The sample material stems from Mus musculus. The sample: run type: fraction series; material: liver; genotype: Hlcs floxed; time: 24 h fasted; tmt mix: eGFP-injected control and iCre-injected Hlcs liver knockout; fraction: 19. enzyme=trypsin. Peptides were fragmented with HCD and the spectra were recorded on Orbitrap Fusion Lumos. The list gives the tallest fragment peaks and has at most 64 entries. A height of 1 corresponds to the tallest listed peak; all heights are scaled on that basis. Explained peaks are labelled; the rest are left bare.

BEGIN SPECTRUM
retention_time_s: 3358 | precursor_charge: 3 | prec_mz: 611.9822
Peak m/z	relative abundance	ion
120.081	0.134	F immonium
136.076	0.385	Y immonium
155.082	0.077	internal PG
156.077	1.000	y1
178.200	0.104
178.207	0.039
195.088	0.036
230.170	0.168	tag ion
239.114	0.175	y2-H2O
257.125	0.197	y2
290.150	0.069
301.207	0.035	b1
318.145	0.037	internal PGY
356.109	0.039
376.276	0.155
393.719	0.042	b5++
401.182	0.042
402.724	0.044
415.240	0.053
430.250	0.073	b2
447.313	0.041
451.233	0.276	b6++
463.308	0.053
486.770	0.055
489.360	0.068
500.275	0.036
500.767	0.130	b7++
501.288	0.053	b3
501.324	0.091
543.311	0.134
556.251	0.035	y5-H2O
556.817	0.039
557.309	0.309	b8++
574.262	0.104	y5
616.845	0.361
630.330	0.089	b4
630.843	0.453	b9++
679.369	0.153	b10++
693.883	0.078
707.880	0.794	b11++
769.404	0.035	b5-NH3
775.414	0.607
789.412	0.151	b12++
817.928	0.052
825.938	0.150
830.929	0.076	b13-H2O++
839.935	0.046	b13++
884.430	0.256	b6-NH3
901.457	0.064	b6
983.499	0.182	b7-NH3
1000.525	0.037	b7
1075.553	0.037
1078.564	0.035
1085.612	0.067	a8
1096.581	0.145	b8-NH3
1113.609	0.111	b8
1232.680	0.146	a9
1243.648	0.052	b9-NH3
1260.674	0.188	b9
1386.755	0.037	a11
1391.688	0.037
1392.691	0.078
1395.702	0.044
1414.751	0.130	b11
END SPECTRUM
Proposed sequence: [+229.1629]-AEAERDVLFPGYTH - secure
Mods: a TMT 6/10/11-plex tag on the N-terminus | Mass error: -0.7 ppm | Matched intensity: 71% | Bonds covered: 13 of 13 | Protein: Argininosuccinate lyase (Asl, Q91YI0) | Residues: 147-160 | Taxon: Mus musculus | Observed mass: 1832.925 Da | Specificity: one end was not made by the enzyme | Order not fixed by the main ion series: none